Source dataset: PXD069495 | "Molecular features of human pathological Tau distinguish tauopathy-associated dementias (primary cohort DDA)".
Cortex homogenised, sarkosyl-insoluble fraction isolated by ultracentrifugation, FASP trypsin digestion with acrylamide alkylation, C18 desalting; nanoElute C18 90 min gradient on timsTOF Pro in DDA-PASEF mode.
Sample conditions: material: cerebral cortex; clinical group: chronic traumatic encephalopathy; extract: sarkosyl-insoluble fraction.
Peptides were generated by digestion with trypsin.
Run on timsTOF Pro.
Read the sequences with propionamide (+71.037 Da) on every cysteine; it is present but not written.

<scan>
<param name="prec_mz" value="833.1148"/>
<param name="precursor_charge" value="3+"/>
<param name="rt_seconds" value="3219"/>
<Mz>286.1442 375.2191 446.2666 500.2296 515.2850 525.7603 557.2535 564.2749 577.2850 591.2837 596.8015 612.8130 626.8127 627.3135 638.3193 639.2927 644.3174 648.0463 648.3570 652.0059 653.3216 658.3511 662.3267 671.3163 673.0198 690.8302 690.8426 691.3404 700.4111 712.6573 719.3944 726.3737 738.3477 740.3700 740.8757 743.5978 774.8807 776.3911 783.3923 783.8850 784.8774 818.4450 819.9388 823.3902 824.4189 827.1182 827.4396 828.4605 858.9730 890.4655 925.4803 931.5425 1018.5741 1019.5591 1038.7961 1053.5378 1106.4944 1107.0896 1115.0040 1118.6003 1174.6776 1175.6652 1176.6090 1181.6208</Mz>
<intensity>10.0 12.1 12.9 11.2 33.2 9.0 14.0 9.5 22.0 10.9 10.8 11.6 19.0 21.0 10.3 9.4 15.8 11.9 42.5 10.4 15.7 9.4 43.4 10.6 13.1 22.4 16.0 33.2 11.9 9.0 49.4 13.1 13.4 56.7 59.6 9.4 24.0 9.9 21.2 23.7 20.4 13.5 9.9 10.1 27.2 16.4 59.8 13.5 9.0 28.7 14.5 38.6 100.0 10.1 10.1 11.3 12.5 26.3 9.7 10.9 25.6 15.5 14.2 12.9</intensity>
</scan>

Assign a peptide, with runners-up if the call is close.
HFNTGPKPNSTAAGVSVIATTALDK, near certain, 99%

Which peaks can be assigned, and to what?
375.2191 = y3; 446.2666 = y4; 500.2296 = b4; 557.2535 = b5; 591.2837 = b11²⁺; 626.8127 = b12²⁺; 627.3135 = b12²⁺+i; 648.3570 = y6; 653.3216 = b13-H2O²⁺; 662.3267 = b13²⁺; 690.8302 = b14²⁺; 719.3944 = y7; 740.3700 = b15²⁺; 740.8757 = b15²⁺+i; 774.8807 = b16-H2O²⁺; 783.8850 = b16²⁺; 824.4189 = b17-H2O²⁺; 827.1182 = parent-H2O³⁺; 827.4396 = parent-NH3³⁺; 925.4803 = b19²⁺; 931.5425 = y9; 1018.5741 = y10; 1053.5378 = b22-NH3²⁺; 1107.0896 = y23²⁺; 1118.6003 = b23²⁺; 1174.6776 = y12

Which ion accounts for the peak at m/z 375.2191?
Peak at m/z 375.2191, assigned y3: the last 3 residues (LDK), charge 1+.

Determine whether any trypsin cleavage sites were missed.
Missed sites: 0.